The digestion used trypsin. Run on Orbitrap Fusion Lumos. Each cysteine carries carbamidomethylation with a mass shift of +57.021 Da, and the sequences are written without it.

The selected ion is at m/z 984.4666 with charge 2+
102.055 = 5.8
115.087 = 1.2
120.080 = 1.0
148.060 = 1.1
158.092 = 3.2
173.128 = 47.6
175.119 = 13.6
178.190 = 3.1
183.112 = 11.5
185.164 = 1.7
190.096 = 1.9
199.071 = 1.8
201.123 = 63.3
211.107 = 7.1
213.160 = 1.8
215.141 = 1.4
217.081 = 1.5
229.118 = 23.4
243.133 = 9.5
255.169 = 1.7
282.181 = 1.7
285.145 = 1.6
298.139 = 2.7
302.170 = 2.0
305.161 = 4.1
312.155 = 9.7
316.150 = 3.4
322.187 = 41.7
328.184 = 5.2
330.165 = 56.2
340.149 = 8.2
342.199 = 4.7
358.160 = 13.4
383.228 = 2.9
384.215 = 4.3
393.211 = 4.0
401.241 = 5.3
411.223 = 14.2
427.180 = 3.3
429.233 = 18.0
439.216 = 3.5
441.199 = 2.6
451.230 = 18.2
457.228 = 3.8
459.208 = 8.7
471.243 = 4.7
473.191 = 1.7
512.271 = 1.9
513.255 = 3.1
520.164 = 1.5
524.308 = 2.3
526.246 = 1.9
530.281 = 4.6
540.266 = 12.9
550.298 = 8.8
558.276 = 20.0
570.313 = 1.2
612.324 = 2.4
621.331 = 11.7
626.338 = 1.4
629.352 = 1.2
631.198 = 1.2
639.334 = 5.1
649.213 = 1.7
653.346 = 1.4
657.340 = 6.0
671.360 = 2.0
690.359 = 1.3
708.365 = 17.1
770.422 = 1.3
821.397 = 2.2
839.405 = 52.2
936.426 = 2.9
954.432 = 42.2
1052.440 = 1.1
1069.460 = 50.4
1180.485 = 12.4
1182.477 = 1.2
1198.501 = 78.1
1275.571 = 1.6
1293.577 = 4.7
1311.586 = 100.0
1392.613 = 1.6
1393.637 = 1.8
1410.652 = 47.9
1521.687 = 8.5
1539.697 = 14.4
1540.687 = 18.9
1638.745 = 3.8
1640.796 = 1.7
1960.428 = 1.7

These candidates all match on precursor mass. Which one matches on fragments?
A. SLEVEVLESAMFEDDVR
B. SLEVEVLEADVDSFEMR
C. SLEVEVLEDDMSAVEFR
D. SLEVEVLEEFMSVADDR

C
The number of matched b and y ions is 13 for A, 13 for B, 19 for C and 14 for D.

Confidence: 99%
Annotated peaks: 102.055 imm(E) | 120.080 imm(F) | 158.092 y1-17 | 173.128 a2 | 175.119 y1 | 183.112 b2-18 | 185.164 int(VL-28) | 201.123 b2 | 211.107 int(EV-18) | 213.160 int(VL) | 229.118 int(EV) | 243.133 int(LE) | 302.170 a3 | 305.161 y2-17 | 312.155 b3-18 | 322.187 y2 | 328.184 int(VEV) | 330.165 b3 | 340.149 int(EVE-18) | 342.199 int(LEV) | 358.160 int(EVE) | 401.241 a4 | 411.223 b4-18 | 429.233 b4 | 451.230 y3 | 457.228 int(EVEV) | 471.243 int(LEVE) | 530.281 a5 | 540.266 b5-18 | 550.298 y4 | 558.276 b5 | 621.331 y5 | 629.352 a6 | 639.334 b6-18 | 657.340 b6 | 690.359 y6-18 | 708.365 y6 | 770.422 b7 | 821.397 y7-18 | 839.405 y7 | 936.426 y8-18 | 954.432 y8 | 1052.440 y9-17 | 1069.460 y9 | 1180.485 y10-18 | 1198.501 y10 | 1293.577 y11-18 | 1311.586 y11 | 1393.637 y12-17 | 1410.652 y12 | 1521.687 y13-18 | 1539.697 y13